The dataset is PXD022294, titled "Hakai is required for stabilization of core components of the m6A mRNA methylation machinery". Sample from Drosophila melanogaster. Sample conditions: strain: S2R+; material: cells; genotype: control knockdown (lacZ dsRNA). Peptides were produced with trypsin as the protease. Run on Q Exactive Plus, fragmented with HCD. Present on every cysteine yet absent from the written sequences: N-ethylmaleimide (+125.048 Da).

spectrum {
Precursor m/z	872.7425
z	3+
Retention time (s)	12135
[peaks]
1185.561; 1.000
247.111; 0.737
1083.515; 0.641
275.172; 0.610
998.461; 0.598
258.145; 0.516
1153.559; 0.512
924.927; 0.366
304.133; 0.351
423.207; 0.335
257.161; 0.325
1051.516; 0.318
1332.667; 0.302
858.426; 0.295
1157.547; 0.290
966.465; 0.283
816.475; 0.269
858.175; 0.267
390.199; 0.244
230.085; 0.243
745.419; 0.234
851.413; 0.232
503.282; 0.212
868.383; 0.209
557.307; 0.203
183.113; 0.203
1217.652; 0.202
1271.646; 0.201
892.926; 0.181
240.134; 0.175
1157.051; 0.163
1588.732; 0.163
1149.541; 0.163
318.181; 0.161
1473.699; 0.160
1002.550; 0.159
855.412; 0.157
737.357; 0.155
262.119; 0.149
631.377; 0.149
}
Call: VM[+15.9949]GFGLFLM[+15.9949]DSDACNINKLDQK
Confidence in the match: confident, 99%
Also possible: none found
Mods: oxidation on M2 and oxidation on M9; Molecular formula: C113H178N28O37S3; Monoisotopic mass: 2615.2070 Da; Precursor mass error: -0.5 ppm; Share of listed intensity explained: 80%; Bond coverage: 14 of 21; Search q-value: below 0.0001; Precursor neutral mass: 2615.206 Da; Order not fixed by the main ion series: V1-M2, G5-L6, S11-D12, A13-I16, Q21-K22
Peak annotations: 183.11 b2-CH4SO, 240.13 b3-CH4SO, 247.11 b2, 257.16 y2-H2O, 258.15 y2-NH3, 262.12 internal GFG, 275.17 y2, 304.13 b3, 318.18 internal FGL, 390.20 y3, 503.28 y4, 557.31 b6-CH4SO, 631.38 y5, 737.36 y12^2, 745.42 y6, 851.41 parent-CH4SO^3, 868.38 y14^2, 892.93 y15-CH4SO^2, 924.93 y15^2, 966.47 y16-CH4SO^2, 998.46 y16^2, 1051.52 y18-CH4SO^2, 1083.52 y18^2, 1153.56 y20-CH4SO^2, 1157.05 y19^2, 1157.55 y19^2 isotope, 1185.56 y20^2, 1271.65 y10, 1473.70 y12, 1588.73 y13